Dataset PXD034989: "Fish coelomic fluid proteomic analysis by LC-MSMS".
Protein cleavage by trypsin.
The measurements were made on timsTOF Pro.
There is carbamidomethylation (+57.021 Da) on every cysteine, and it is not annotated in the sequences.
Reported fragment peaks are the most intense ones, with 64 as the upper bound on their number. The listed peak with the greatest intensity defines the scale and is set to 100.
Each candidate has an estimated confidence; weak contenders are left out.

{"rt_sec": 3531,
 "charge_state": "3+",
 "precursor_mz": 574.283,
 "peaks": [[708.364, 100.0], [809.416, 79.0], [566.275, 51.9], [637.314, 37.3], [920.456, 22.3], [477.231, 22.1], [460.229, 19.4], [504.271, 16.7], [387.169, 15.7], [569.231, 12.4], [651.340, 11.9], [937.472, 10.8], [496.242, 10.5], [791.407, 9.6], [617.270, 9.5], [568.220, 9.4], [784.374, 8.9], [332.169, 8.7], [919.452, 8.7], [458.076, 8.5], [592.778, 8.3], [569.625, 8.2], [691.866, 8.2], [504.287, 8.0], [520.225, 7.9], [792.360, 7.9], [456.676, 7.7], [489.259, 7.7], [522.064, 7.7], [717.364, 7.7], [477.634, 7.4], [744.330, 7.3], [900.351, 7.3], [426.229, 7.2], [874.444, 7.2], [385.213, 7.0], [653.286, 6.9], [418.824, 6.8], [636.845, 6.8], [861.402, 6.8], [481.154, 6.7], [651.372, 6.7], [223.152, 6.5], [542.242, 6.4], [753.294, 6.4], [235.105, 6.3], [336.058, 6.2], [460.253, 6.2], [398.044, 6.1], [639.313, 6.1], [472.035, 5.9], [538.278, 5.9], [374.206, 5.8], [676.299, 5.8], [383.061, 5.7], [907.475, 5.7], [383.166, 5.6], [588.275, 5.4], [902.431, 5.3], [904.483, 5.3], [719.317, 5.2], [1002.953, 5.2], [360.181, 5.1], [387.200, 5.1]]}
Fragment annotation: y4 (504.271), y5 (651.340), y6 (708.364), y7 (809.416), y8 (937.472), b5 (566.275), b6 (637.314), b7 (784.374), y7-H2O (791.407), y8-H2O (919.452), y8-NH3 (920.456), y8-H2O^2 (460.229), b4-H2O (477.231), a2 (223.152), a5 (538.278), internal FS (235.105), internal PM[Oxidation]AA (387.169)
Top candidate: HIPM[Oxidation]AAFQTGFSLER
Match confidence: secure, 99%
Calculated monoisotopic mass: 1719.8403 Da | Bonds covered: 7 of 14 | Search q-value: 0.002 | Source protein: Vitellogenin-like (LOC113039918, A0A6P6J2V1) | Location: 1268-1282 | Neutral mass: 1719.827 Da | Order taken from the database: H1-A5, S12-R15